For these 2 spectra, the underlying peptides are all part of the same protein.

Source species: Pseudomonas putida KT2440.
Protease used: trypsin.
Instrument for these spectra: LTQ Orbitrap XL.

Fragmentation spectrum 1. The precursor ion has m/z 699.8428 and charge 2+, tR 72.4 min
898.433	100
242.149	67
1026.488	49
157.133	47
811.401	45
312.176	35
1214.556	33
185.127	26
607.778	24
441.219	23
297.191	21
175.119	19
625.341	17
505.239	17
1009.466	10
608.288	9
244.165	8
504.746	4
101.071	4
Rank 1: ALGMQSGEAIEHR (99%)
Fragment ions: 175.119 (y1) | 312.176 (y2) | 441.219 (y3) | 625.341 (y5) | 811.401 (y7) | 898.433 (y8) | 1026.488 (y9) | 1214.556 (y11) | 607.778 (y11++) | 185.127 (b2) | 242.149 (b3) | 1009.466 (y9-NH3) | 504.746 (y9-H2O++) | 505.239 (y9-NH3++) | 157.133 (a2) | 101.071 (Imm-Q)

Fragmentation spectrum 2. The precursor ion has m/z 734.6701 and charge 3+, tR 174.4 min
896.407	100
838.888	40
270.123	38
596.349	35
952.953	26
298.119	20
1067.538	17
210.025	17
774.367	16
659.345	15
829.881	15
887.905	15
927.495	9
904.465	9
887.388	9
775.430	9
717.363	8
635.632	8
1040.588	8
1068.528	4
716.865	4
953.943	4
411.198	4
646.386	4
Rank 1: [Gln->pyro-Glu]-QWLDEDDHLYEETLREK (99%)
Fragment ions: 646.386 (y5) | 775.430 (y6) | 904.465 (y7) | 1067.538 (y8) | 659.345 (y10++) | 716.865 (y11++) | 774.367 (y12++) | 838.888 (y13++) | 896.407 (y14++) | 952.953 (y15++) | 635.632 (y15+++) | 298.119 (b2) | 411.198 (b3) | 829.881 (y13-H2O++) | 887.388 (y14-H2O++) | 887.905 (y14-NH3++) | 270.123 (a2)

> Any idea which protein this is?
Protein translocase subunit SecA (secA, Q88N69).

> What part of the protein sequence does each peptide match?
ALGMQSGEAIEHR (609-621), QWLDEDDHLYEETLREK (722-738).

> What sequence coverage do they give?
Covered: 30 of 911 residues = 3%.